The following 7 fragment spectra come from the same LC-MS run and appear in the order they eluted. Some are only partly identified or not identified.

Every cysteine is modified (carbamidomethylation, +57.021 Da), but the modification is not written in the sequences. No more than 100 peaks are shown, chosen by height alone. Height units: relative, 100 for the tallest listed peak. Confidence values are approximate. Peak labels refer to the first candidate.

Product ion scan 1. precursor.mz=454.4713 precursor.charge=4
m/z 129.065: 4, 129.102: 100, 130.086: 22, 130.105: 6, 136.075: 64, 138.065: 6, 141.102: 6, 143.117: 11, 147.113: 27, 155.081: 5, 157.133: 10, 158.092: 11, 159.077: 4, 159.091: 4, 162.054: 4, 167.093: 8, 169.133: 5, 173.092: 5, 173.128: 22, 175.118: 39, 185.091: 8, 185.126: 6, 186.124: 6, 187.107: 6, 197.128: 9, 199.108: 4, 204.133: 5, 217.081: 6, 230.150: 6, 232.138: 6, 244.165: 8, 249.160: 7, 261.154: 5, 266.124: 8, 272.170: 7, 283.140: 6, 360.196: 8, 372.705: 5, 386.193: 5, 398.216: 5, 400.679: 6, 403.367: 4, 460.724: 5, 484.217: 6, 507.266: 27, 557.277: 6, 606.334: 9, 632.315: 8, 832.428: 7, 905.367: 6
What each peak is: no ion series assigned
Peptide: no reliable match
Precursor neutral mass: 1813.856 Da

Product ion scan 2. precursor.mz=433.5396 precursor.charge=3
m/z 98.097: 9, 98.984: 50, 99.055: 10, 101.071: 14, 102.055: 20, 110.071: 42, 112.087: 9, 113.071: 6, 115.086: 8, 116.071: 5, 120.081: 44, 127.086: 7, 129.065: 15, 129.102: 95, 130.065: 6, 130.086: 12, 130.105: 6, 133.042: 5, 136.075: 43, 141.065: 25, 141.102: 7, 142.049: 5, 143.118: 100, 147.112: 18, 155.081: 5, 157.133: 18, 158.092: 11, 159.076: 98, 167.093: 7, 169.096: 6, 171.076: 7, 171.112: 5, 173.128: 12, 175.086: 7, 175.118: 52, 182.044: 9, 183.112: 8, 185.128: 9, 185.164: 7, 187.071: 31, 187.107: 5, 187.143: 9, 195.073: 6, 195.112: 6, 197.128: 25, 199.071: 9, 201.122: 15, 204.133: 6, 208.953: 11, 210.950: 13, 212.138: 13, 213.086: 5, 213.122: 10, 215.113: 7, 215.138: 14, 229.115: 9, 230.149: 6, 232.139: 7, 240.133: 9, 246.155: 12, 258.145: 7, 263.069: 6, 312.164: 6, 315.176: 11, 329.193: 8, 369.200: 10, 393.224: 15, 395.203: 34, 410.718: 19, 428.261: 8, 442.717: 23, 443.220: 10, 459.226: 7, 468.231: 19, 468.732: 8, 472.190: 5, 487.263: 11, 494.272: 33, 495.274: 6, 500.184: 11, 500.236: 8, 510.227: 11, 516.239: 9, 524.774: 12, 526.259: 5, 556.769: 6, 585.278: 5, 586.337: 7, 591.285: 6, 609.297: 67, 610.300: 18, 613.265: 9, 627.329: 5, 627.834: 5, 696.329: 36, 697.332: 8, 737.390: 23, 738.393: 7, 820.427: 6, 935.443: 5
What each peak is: no ion series assigned
Peptide: no reliable match
Precursor neutral mass: 1297.597 Da

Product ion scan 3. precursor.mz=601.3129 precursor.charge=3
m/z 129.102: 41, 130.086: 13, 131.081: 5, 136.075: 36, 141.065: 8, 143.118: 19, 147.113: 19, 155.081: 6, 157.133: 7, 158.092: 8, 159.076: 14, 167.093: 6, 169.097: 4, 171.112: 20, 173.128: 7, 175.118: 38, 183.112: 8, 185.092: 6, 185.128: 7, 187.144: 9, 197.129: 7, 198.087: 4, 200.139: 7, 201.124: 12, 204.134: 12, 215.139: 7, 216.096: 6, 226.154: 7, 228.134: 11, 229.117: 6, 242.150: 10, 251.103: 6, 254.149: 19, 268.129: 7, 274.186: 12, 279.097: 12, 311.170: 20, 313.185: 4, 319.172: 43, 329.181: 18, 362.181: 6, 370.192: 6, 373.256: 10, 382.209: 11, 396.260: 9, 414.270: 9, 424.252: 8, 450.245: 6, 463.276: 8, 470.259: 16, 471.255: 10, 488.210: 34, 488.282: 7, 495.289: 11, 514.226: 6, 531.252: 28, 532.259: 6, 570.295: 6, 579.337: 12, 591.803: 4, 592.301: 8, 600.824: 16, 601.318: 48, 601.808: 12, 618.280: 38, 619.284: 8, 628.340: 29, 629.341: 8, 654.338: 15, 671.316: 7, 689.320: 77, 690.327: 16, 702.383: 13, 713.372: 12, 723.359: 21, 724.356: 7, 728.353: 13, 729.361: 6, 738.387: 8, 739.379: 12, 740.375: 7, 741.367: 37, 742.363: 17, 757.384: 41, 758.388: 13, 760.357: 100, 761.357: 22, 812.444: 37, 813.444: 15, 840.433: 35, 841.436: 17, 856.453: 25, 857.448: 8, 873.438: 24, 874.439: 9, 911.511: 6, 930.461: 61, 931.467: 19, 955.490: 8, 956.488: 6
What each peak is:
y1-H2O: 129.102
b8: 757.384
b9: 856.453
y1: 147.113
y1-NH3: 130.086
b8 13C: 758.388
b8-H2O: 739.379
b5: 471.255
a2: 157.133
b2: 185.128
y2 2+: 131.081
b3: 313.185
Peptide: ALQASQSAVPSVKNCNK
Conf.: 0.40
Close rivals: none close
Precursor neutral mass: 1800.917 Da

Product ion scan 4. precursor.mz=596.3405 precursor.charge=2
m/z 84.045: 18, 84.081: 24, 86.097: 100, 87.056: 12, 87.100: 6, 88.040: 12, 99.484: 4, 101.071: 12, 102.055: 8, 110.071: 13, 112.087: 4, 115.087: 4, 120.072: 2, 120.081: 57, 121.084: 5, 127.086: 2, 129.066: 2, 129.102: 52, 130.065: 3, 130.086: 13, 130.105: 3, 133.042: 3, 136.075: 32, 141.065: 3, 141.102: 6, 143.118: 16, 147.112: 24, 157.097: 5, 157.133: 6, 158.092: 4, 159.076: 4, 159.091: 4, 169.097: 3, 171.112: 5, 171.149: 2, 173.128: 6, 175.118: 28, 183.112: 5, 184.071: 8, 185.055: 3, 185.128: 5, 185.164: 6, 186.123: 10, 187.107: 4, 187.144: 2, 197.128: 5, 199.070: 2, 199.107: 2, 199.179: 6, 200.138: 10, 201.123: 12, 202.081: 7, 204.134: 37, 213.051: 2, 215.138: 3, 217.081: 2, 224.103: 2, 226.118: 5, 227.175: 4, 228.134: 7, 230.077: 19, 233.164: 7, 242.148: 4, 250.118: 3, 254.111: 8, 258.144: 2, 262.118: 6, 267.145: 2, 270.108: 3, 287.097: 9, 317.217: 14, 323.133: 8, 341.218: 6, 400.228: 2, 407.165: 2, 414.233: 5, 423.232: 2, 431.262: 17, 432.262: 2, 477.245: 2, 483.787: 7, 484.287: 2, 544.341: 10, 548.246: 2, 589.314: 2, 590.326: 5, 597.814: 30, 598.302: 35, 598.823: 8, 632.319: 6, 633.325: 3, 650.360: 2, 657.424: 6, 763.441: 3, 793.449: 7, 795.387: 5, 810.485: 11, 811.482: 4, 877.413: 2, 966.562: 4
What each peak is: no ion series assigned
Peptide: no confident match
Precursor neutral mass: 1190.666 Da

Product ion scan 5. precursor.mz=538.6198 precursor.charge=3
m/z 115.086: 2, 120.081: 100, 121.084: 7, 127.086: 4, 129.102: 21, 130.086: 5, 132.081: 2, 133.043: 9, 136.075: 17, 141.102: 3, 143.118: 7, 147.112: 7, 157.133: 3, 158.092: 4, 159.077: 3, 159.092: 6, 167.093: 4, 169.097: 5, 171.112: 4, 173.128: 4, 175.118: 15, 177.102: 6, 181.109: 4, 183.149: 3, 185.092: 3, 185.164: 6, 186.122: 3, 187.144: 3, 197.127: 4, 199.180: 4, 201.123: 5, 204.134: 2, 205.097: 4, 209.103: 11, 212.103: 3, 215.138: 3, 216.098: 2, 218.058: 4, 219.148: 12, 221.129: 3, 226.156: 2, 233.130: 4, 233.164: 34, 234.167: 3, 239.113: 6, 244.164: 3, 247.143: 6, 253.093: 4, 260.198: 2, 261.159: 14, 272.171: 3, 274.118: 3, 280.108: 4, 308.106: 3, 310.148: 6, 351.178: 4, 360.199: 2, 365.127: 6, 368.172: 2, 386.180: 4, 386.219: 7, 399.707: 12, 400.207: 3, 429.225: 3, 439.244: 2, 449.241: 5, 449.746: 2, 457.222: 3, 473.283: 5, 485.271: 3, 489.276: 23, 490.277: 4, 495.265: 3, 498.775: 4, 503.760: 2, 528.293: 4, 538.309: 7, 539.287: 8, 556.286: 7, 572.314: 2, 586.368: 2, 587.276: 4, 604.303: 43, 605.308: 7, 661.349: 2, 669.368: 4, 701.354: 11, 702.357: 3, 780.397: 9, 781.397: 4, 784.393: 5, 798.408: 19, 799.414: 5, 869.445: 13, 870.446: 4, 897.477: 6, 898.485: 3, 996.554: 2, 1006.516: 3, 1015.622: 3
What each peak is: no ion series assigned
Peptide: unknown
Precursor neutral mass: 1612.838 Da

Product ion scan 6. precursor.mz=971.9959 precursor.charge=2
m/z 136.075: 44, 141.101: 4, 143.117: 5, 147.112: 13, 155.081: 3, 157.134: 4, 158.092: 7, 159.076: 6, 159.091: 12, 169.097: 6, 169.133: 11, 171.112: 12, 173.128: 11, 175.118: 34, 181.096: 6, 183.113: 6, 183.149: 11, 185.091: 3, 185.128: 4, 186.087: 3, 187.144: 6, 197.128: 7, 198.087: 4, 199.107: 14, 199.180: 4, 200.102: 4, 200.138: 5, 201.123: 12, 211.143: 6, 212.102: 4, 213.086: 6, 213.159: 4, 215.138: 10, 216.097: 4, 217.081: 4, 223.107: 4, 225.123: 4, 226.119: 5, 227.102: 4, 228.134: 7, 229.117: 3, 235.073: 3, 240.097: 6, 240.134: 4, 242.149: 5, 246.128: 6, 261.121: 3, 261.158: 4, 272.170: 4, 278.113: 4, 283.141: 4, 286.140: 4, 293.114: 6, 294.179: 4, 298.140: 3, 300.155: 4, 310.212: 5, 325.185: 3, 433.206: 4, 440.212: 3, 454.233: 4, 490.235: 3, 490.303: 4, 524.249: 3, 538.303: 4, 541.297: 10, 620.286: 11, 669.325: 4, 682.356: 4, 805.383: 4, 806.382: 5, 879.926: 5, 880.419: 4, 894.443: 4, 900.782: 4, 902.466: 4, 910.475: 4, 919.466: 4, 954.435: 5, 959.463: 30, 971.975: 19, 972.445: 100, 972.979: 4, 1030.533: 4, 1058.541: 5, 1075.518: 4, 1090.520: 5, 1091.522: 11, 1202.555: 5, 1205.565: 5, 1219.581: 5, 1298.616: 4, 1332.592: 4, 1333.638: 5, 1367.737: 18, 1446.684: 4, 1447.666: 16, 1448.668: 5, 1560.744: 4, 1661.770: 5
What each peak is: no ion series assigned
Peptide: none found
Precursor neutral mass: 1941.977 Da

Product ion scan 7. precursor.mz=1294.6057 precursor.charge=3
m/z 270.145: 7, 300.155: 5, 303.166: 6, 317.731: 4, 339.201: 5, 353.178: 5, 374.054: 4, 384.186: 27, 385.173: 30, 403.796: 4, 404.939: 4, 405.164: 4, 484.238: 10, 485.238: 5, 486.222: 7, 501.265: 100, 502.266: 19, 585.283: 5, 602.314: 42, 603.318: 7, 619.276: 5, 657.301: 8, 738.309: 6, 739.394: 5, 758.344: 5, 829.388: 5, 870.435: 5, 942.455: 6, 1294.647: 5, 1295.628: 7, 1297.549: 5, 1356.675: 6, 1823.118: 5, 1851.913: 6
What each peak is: no ion series assigned
Peptide: none found
Precursor neutral mass: 3880.795 Da

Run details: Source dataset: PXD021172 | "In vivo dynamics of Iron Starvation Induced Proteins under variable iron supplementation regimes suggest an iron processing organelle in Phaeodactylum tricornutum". In terms of species, the sample is from Phaeodactylum tricornutum. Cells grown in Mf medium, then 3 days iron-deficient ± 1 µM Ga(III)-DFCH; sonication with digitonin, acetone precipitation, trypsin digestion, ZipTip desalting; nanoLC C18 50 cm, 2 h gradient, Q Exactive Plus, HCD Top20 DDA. Proteolysis was carried out with trypsin. Acquisition was done on Q Exactive Plus.